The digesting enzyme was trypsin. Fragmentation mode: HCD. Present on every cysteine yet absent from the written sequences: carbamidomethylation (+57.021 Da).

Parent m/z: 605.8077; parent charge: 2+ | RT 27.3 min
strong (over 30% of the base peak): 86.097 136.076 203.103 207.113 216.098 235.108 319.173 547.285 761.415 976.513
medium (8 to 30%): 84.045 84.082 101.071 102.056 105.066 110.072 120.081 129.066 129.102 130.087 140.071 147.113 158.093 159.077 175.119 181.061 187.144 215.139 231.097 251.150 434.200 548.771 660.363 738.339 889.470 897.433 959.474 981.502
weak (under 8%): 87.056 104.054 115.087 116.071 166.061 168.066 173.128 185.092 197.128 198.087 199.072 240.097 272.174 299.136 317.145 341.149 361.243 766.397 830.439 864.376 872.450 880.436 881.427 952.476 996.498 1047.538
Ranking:
1) YASQTLLDGSR | 99%
PTMs: none | Molecular formula: C51H83N15O19 | Error: +1.6 ppm | Bonds covered: 9 of 10 | Measured neutral mass: 1209.601 Da | Residues the ladder does not order: G9-S10
Peak annotations:
Q-NH3 immonium: 84.045
L/I immonium: 86.097
Q immonium: 101.071
Y immonium: 136.076
y1-NH3: 158.093
int. AS: 159.077
y1: 175.119
int. TL-CO: 187.144
int. TL-H2O: 197.128
int. SQ-H2O: 198.087
a2: 207.113
int. TL: 215.139
int. SQ: 216.098
b2: 235.108
int. SQT-H2O: 299.136
int. SQT: 317.145
y3: 319.173
y4: 434.200
y5: 547.285
y6: 660.363
y7: 761.415
y8-NH3: 872.450
y8: 889.470
y9-NH3: 959.474
y9: 976.513
y10: 1047.538